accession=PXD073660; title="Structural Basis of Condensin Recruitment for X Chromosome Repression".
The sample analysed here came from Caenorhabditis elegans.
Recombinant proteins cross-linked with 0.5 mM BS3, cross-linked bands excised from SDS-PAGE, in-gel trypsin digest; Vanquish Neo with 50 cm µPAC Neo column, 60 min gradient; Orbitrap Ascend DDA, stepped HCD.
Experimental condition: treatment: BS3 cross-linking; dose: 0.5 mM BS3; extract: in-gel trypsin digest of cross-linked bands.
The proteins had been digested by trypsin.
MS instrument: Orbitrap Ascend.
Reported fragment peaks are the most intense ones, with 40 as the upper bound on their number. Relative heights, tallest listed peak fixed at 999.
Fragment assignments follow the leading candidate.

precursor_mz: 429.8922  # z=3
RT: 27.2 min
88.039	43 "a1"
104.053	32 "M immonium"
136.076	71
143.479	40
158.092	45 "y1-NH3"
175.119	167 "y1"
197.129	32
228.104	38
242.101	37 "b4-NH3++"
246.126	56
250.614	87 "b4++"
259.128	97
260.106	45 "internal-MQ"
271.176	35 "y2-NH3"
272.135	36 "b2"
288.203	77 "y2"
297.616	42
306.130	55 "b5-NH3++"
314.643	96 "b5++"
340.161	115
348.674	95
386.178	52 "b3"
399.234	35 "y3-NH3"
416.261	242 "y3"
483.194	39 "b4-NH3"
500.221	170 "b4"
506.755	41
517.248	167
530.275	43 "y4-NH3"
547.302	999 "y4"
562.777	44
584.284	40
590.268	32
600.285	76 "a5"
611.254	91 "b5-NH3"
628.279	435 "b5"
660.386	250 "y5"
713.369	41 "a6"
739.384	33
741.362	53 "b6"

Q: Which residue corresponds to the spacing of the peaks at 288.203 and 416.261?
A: Difference 128.058, in line with glutamine (Q) (residue mass 128.059).

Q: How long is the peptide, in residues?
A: Length: 10 residues.

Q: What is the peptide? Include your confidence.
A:
- DRNNQIMQLR | firm, 99%